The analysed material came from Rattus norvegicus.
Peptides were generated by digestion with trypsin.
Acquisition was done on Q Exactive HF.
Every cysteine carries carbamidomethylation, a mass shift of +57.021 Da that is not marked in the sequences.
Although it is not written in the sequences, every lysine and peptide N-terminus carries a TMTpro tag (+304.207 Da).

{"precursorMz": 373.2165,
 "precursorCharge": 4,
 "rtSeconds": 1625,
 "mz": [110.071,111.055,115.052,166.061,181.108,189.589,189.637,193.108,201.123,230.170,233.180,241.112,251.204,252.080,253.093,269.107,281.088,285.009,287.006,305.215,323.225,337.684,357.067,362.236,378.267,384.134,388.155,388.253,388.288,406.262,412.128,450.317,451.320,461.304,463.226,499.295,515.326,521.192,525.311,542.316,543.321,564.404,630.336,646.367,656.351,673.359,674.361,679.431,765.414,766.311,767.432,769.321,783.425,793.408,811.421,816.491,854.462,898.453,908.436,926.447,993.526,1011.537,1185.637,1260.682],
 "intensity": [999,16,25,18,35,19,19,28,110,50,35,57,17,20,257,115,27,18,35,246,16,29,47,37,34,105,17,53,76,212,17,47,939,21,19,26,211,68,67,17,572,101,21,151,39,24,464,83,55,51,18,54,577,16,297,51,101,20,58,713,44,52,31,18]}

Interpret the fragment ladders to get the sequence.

Neutral precursor mass: 1488.837 Da, from m/z 373.2165 at charge 4+.

y ladder from the C-terminus, baseline water + proton = 19.018:
y1 451.320: +432.302 = K(+304.21)
y2 564.404: +113.084 = L/I
y3 679.431: +115.027 = D
y4 816.491: +137.060 = H
Subtracting the last y ion from MH+: 673.35 = an open gap

From the N-terminus, the b series, with one proton (1.007) as its origin:
b1 406.262: +405.255 = T with the terminal +304.21
b2 543.321: +137.059 = H
b3 674.361: +131.040 = M
b4 811.421: +137.060 = H
b5 926.447: +115.026 = D
From the final b ion to the whole peptide (MH+ minus water): 545.39 = a mass that would fit K(+304.21) + L/I

The spectrum is assigned to THMHDLK, calculated mass 1488.837 Da. The masses do not tell L from I, so that choice is not read from the ladders.

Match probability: 0.99
Interpreted peaks: 110.071 -> Imm-H | 241.112 -> int. HM-CO | 253.093 -> int. HD | 269.107 -> int. HM | 305.215 -> intact tag | 337.684 -> b_3^2 | 378.267 -> a_1 | 384.134 -> int. MHD | 406.262 -> b_1 | 451.320 -> y_1 | 515.326 -> a_2 | 521.192 -> int. HMHD | 525.311 -> b_2-H2O | 543.321 -> b_2 | 564.404 -> y_2 | 646.367 -> a_3 | 656.351 -> b_3-H2O | 674.361 -> b_3 | 679.431 -> y_3 | 783.425 -> a_4 | 793.408 -> b_4-H2O | 811.421 -> b_4 | 816.491 -> y_4 | 898.453 -> a_5 | 908.436 -> b_5-H2O | 926.447 -> b_5